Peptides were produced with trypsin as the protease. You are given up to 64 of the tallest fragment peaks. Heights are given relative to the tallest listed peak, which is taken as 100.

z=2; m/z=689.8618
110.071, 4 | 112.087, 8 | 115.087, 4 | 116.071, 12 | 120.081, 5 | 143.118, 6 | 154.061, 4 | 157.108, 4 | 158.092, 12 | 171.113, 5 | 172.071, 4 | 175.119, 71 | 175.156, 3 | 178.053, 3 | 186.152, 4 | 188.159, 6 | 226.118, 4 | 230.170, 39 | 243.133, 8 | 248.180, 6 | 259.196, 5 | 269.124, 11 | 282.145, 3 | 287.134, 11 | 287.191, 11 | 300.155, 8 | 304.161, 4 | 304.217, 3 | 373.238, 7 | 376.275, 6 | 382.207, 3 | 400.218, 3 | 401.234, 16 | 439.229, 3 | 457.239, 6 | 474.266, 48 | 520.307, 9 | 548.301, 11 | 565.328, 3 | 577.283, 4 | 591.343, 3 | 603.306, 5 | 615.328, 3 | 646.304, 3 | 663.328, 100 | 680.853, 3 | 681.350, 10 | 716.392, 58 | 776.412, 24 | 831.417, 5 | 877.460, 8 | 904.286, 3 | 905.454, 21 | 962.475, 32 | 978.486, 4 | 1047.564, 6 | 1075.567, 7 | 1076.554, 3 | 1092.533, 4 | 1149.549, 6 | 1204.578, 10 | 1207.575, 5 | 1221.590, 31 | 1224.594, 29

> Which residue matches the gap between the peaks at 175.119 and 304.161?
The gap comes to 129.042. The residue that fits is glutamate (E), residue mass 129.043.

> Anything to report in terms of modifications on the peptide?
Yes, the peptide carries a TMT 6/10/11-plex tag on the N-terminus.

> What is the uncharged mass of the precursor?
The m/z less the proton mass (1.00728), all multiplied by 2, is 1377.709 Da.

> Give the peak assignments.
175.119,y1
304.161,y2
474.266,y4
603.306,y5
716.392,y6
831.417,y7
978.486,y8
1092.533,y9
287.191,b1
401.234,b2
548.301,b3
663.328,b4
776.412,b5
905.454,b6
962.475,b7
1075.567,b8
157.108,y1-H2O
158.092,y1-NH3
287.134,y2-NH3
400.218,y3-NH3
457.239,y4-NH3
646.304,b4-NH3
259.196,a1
373.238,a2
520.307,a3
877.460,a6
1047.564,a8
680.853,precursor-H2O(2+)
681.350,precursor-NH3(2+)
143.118,int(GL-CO)
171.113,int(GL)
243.133,int(LE)
282.145,int(LEG-H2O)
300.155,int(LEG)
112.087,imm R-NH3
120.081,imm F
230.170,tag ion

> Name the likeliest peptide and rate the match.
(tmt)-GNFDLEGLER
Probability: 0.99

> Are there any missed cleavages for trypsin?
None present.

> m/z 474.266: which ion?
m/z 474.266, ion y4, the last 4 residues (GLER), charge 1+.